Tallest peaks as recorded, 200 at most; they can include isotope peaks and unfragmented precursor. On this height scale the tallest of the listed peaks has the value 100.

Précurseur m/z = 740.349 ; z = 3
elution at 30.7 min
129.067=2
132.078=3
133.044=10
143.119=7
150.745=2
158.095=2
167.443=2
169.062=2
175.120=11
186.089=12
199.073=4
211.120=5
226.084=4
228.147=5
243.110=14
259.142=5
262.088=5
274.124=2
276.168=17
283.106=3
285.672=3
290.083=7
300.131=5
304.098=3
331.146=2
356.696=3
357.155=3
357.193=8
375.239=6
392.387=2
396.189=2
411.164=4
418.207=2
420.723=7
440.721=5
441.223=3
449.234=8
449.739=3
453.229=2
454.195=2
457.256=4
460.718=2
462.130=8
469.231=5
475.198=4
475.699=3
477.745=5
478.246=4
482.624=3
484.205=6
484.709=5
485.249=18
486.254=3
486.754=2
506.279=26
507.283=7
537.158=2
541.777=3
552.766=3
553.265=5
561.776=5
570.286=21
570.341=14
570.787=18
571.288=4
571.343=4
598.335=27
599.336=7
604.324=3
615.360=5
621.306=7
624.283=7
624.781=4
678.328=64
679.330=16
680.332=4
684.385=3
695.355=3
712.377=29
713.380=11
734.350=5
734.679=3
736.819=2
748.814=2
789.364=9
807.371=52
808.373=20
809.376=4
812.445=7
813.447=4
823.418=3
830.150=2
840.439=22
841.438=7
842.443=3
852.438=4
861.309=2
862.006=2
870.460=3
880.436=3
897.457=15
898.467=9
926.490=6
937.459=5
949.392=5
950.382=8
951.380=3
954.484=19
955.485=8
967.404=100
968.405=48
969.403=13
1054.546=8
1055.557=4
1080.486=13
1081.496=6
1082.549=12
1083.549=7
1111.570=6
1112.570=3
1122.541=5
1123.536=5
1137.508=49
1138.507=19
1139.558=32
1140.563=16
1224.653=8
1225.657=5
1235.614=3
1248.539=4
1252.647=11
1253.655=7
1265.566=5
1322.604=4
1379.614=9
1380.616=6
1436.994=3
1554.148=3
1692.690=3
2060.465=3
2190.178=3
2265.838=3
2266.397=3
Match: AREQLNQGGQGLC[Carbamidomethyl]EGDMVTR, 0.99
Modifications: carbamidomethylation on C13
Elemental formula: C87H147N31O33S2
Calculated mass: 2218.0219 Da
Bond coverage: 18 of 19
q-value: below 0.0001
Taxon: Trichoplusia ni
Measured neutral mass: 2218.025 Da
Order taken from the database: A1-R2
Interpreted peaks: imm C(cam) = 133.044 | y1-NH3 = 158.095 | y1 = 175.120 | internal-QG = 186.089 | b2-NH3 = 211.120 | b2 = 228.147 | internal-NQ = 243.110 | y2-NH3 = 259.142 | internal-C[Carbamidomethyl]E-CO = 262.088 | internal-LC[Carbamidomethyl] = 274.124 | y2 = 276.168 | internal-C[Carbamidomethyl]E = 290.083 | internal-NQG = 300.131 | internal-GDM = 304.098 | internal-GLC[Carbamidomethyl] = 331.146 | b6++ = 356.696 | internal-NQGG = 357.155 | b3 = 357.193 | y3 = 375.239 | b7++ = 420.723 | b8-NH3++ = 440.721 | b8-NH3++ isotope = 441.223 | b8++ = 449.234 | b8++ isotope = 449.739 | a4 = 457.256 | internal-C[Carbamidomethyl]EGD = 462.130 | b9-NH3++ = 469.231 | y8-H2O++ = 475.198 | y8-H2O++ isotope = 475.699 | b9++ = 477.745 | b9++ isotope = 478.246 | y8++ = 484.205 | y8++ isotope = 484.709 | b4 = 485.249 | b4 isotope = 486.254 | y4 = 506.279 | y4 isotope = 507.283 | b10++ = 541.777 | b11-NH3++ = 561.776 | b11++ = 570.286 | a5 = 570.341 | b11++ isotope = 570.787 | b11++ 2nd isotope = 571.288 | a5 isotope = 571.343 | b5 = 598.335 | b5 isotope = 599.336 | y5 = 621.306 | y11-H2O++ = 624.283 | y11-H2O++ isotope = 624.781 | y6 = 678.328 | y6 isotope = 679.330 | y6 2nd isotope = 680.332 | a6 = 684.385 | b6-NH3 = 695.355 | b6 = 712.377 | b6 isotope = 713.380 | precursor-H2O+++ = 734.350 | precursor-H2O+++ isotope = 734.679 | y7-H2O = 789.364 | y7 = 807.371 | y7 isotope = 808.373 | y7 2nd isotope = 809.376 | a7 = 812.445 | a7 isotope = 813.447 | b7-NH3 = 823.418 | b7 = 840.439 | b7 isotope = 841.438 | b7 2nd isotope = 842.443 | b8-NH3 = 880.436 | b8 = 897.457 | b8 isotope = 898.467 | a9 = 926.490 | b9-NH3 = 937.459 | y8-H2O = 949.392 | y8-NH3 = 950.382 | y8-NH3 isotope = 951.380 | b9 = 954.484 | b9 isotope = 955.485 | y8 = 967.404 | y8 isotope = 968.405 | y8 2nd isotope = 969.403 | a10 = 1054.546 | a10 isotope = 1055.557 | y9 = 1080.486 | y9 isotope = 1081.496 | b10 = 1082.549 | b10 isotope = 1083.549 | a11 = 1111.570 | a11 isotope = 1112.570 | b11-NH3 = 1122.541 | b11-NH3 isotope = 1123.536 | y10 = 1137.508 | y10 isotope = 1138.507 | b11 = 1139.558 | b11 isotope = 1140.563 | a12 = 1224.653 | a12 isotope = 1225.657 | b12-NH3 = 1235.614 | y11-NH3 = 1248.539 | b12 = 1252.647 | b12 isotope = 1253.655 | y11 = 1265.566 | y12 = 1322.604 | y13 = 1379.614 | y13 isotope = 1380.616

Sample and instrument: Derived from Trichoplusia ni. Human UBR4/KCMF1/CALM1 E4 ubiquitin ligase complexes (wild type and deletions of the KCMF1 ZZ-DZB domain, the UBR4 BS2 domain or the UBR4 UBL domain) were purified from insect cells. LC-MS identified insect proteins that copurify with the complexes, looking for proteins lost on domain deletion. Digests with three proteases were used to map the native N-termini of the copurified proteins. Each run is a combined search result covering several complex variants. Conditions of this sample: strain: High Five cells; material: purified recombinant human UBR4/KCMF1/CALM1 complex with copurified insect proteins; extract: HisTrap affinity and size-exclusion purification. The protease here was trypsin. MS2 spectra: HCD, acquired on Orbitrap Exploris 480.